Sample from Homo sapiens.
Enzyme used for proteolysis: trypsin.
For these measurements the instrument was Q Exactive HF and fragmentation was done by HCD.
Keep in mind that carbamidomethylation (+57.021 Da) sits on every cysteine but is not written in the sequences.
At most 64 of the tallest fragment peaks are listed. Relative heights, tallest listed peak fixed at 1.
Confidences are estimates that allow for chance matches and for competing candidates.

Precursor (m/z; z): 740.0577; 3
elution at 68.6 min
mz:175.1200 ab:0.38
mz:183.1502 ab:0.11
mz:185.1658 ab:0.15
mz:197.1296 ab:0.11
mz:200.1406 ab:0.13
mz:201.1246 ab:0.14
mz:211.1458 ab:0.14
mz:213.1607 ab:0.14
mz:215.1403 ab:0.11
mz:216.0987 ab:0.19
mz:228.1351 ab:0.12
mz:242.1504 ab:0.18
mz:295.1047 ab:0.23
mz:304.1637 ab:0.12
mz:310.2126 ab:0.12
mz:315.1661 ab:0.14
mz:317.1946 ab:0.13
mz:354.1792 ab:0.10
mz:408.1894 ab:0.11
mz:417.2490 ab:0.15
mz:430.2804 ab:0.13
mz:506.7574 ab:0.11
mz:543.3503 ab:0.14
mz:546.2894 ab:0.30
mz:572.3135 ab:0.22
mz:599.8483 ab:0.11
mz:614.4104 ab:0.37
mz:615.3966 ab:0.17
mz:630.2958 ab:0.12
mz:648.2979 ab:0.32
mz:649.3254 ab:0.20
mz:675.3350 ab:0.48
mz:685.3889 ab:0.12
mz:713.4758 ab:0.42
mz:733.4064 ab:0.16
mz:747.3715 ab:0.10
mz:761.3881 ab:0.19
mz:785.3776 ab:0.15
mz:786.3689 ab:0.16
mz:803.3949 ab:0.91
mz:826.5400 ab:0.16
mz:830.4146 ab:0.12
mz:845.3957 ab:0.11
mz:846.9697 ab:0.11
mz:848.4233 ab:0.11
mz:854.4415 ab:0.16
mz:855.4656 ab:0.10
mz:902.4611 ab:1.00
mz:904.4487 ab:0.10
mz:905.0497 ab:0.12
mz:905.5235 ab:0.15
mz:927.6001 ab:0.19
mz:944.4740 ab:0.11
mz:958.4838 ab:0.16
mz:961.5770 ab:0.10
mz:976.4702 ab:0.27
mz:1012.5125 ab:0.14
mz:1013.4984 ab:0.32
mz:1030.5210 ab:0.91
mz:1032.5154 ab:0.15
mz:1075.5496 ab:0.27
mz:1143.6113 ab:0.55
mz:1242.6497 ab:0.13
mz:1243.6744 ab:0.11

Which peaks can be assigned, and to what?
y1+ +R at 175.1200 | y2+ +E at 304.1637 | y3+ +L at 417.2490 | y4+ +E at 546.2894 | y5+ +E at 675.3350 | y6+ +Q at 803.3949 | y7+ +V at 902.4611 | y8+ +Q at 1030.5210 | y9+ +L at 1143.6113 | y9++ at 572.3135 | b2+ +IS at 201.1246 | b6+ at 648.2979 | b7+ +I at 761.3881 | b8+ +S at 848.4233 | b9+ +Q at 976.4702 | b10+ +V at 1075.5496 | y6-H2O+ at 785.3776 | y6-NH3+ at 786.3689 | y8-H2O+ at 1012.5125 | y8-NH3+ at 1013.4984 | y8-H2O++ at 506.7574 | b6-H2O+ at 630.2958 | b8-H2O+ at 830.4146 | internal VL-CO at 185.1658 | internal QV-CO at 200.1406 | internal VL at 213.1607 | internal SQ at 216.0987 | internal QV at 228.1351 | internal LQ at 242.1504 | internal SQV at 315.1661

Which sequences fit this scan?
ISQGFDISQVLQVQEELER, 99%

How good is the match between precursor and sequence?
The computed m/z is 740.0499; the error is therefore +10.6 ppm.

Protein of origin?
Solute carrier family 12 member 1 (SLC12A1, Q13621), residues 815 to 833.